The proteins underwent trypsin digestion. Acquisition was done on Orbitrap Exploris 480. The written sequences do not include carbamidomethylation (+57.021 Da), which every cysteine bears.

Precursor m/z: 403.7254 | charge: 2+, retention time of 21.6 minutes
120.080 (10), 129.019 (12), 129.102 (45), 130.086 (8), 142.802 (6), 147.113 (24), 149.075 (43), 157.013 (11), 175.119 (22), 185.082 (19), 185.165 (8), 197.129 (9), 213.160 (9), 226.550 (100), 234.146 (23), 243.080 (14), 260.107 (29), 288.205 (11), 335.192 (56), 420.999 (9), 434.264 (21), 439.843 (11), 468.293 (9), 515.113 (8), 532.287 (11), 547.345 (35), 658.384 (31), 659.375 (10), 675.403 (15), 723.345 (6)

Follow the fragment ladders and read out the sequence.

For precursor m/z 403.7254 and charge 2+: neutral mass 805.436 Da.

Series: y; read from: C-terminus; start: water plus a proton (19.018):
y1 147.113: +128.095 = K
y2 234.146: +87.033 = S
y3 335.192: +101.046 = T
y4 434.264: +99.072 = V
y5 547.345: +113.081 = L/I
y6 675.403: +128.058 = Q
From the final y ion to the whole peptide (MH+): 131.04 = M

Assigned peptide MQLVTSK, theoretical mass 805.437 Da. Note that the steps do not separate L from I.

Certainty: 0.99
Annotated peaks: [(147.11, "y1"), (234.15, "y2"), (335.19, "y3"), (434.26, "y4"), (547.35, "y5"), (675.40, "y6"), (260.11, "b2"), (129.10, "y1-H2O"), (130.09, "y1-NH3"), (658.38, "y6-NH3"), (243.08, "b2-NH3"), (185.17, "internal LV-CO"), (213.16, "internal LV")]